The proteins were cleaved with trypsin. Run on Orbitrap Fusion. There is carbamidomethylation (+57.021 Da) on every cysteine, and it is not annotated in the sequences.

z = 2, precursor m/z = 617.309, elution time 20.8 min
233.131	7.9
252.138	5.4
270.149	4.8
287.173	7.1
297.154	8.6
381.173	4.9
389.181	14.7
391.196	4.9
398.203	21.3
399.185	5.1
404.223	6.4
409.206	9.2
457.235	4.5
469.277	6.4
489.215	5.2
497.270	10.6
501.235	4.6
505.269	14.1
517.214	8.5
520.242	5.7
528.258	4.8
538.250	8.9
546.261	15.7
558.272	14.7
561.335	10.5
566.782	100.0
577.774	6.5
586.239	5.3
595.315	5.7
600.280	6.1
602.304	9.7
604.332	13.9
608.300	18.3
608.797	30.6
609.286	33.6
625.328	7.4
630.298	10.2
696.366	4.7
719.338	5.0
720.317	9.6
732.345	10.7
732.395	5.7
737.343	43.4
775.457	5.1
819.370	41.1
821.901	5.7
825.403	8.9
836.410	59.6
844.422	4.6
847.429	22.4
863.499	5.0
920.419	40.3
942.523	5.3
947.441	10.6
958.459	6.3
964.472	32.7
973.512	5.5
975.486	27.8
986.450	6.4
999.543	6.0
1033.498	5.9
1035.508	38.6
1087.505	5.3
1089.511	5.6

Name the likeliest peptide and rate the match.
TPAQVQAEFDK
Estimated confidence: 99%

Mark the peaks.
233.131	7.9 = n/a
252.138	5.4 = n/a
270.149	4.8 = b3
287.173	7.1 = n/a
297.154	8.6 = int(PAQ)
381.173	4.9 = b4-NH3
389.181	14.7 = n/a
391.196	4.9 = y3-H2O
398.203	21.3 = b4
399.185	5.1 = n/a
404.223	6.4 = n/a
409.206	9.2 = y3
457.235	4.5 = n/a
469.277	6.4 = a5
489.215	5.2 = n/a
497.270	10.6 = b5
501.235	4.6 = n/a
505.269	14.1 = n/a
517.214	8.5 = n/a
520.242	5.7 = y4-H2O
528.258	4.8 = n/a
538.250	8.9 = y4
546.261	15.7 = n/a
558.272	14.7 = y10-NH3^2+
561.335	10.5 = n/a
566.782	100.0 = y10^2+
577.774	6.5 = n/a
586.239	5.3 = n/a
595.315	5.7 = int(PAQVQA)
600.280	6.1 = n/a
602.304	9.7 = n/a
604.332	13.9 = n/a
608.300	18.3 = p-H2O^2+
608.797	30.6 = p-NH3^2+
609.286	33.6 = y5
625.328	7.4 = b6
630.298	10.2 = n/a
696.366	4.7 = b7
719.338	5.0 = y6-H2O
720.317	9.6 = y6-NH3
732.345	10.7 = n/a
732.395	5.7 = n/a
737.343	43.4 = y6
775.457	5.1 = n/a
819.370	41.1 = n/a
821.901	5.7 = n/a
825.403	8.9 = b8
836.410	59.6 = y7
844.422	4.6 = n/a
847.429	22.4 = n/a
863.499	5.0 = n/a
920.419	40.3 = n/a
942.523	5.3 = n/a
947.441	10.6 = y8-NH3
958.459	6.3 = n/a
964.472	32.7 = y8
973.512	5.5 = n/a
975.486	27.8 = n/a
986.450	6.4 = n/a
999.543	6.0 = n/a
1033.498	5.9 = n/a
1035.508	38.6 = y9
1087.505	5.3 = b10
1089.511	5.6 = n/a

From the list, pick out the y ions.
y3, y4, y5, y6, y7, y8, y9 and y10.

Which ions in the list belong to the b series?
b3, b4, b5, b6, b7, b8 and b10.

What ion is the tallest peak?
You are looking at y10^2+ at m/z 566.782, which corresponds to the last 10 residues (PAQVQAEFDK), charge 2+.

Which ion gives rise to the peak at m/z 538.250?
m/z 538.250 is labelled y4, which refers to the last 4 residues (EFDK), charge 1+.